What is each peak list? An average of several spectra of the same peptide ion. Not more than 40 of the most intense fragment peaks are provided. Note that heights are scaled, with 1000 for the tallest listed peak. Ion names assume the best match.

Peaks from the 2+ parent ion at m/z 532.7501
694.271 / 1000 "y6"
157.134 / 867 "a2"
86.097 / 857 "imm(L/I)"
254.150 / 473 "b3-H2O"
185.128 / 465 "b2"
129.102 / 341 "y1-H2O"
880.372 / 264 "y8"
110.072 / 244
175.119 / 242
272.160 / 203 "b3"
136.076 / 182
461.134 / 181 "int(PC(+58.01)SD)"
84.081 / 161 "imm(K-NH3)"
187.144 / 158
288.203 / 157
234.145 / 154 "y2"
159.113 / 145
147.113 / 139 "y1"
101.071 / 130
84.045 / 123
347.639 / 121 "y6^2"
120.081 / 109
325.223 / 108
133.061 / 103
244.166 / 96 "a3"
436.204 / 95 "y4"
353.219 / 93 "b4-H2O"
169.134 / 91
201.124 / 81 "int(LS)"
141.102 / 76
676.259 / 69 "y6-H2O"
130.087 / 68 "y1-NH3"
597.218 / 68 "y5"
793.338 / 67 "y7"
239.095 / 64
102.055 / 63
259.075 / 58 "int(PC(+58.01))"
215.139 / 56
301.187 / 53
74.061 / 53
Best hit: ALSVPC(+58.01)SDSK - 0.99
Modified residues: carboxymethylation on C6
Theoretical neutral mass: 1063.4856 Da
Matched intensity: 73%
Protein match: Chaperonin GroEL (groEL, P0A6F5)
Residues: 133-142
Taxon: Escherichia coli

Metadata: Sample organism: Escherichia coli. Which fragmentation method? HCD.